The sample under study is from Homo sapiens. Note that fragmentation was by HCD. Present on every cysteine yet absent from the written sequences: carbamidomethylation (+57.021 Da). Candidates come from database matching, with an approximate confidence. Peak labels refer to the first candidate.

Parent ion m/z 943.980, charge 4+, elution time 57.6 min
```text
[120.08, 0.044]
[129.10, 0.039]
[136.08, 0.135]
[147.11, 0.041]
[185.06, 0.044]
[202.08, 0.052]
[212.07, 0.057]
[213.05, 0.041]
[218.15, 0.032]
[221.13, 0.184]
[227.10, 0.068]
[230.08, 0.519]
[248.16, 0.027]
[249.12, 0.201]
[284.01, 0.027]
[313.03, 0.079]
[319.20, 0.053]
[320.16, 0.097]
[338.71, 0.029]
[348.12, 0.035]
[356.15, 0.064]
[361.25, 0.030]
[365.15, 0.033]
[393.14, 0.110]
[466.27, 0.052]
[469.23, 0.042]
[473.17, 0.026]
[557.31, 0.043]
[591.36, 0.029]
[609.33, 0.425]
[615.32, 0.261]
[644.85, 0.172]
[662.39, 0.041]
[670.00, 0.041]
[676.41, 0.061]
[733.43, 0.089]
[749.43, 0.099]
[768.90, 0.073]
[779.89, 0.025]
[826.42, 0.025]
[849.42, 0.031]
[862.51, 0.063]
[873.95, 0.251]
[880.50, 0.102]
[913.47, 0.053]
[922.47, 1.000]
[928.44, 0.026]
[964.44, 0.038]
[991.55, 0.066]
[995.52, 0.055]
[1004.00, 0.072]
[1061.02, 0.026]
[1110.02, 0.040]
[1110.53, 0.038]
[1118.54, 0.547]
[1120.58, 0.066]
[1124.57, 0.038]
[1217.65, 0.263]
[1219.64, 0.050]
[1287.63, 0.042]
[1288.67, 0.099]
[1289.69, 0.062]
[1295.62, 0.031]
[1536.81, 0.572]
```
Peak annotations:
mz,ion
922.47,y16^2+
1118.54,y19^2+
230.08,internal-DN
615.32,y16^3+
873.95,y15^2+
249.12,internal-FT
221.13,internal-FT-CO
136.08,immonium Y
393.14,internal-DNY
880.50,y8
320.16,internal-FTA
733.43,y7
1004.00,y17^2+
676.41,y6
995.52,y9
913.47,y16-H2O^2+
319.20,y3
202.08,internal-DN-CO
466.27,y4
120.08,immonium F
557.31,internal-PPSFK
1287.63,y11
147.11,y1
1110.02,y19-NH3^2+
129.10,y1-H2O
1124.57,y10
218.15,y2
338.71,y6^2+
1061.02,y18^2+
Suggested sequence: KEKIPKYVEFM(ox)KDNYPPSFKYEDFGPLFTAK [90%]
Modified residues: oxidation on M11
Elemental formula: C180H262N38O49S
Bond coverage: 15 of 30
Protein: Plasma alpha-L-fucosidase (FUCA2, Q9BTY2)
Measured neutral mass: 3771.891 Da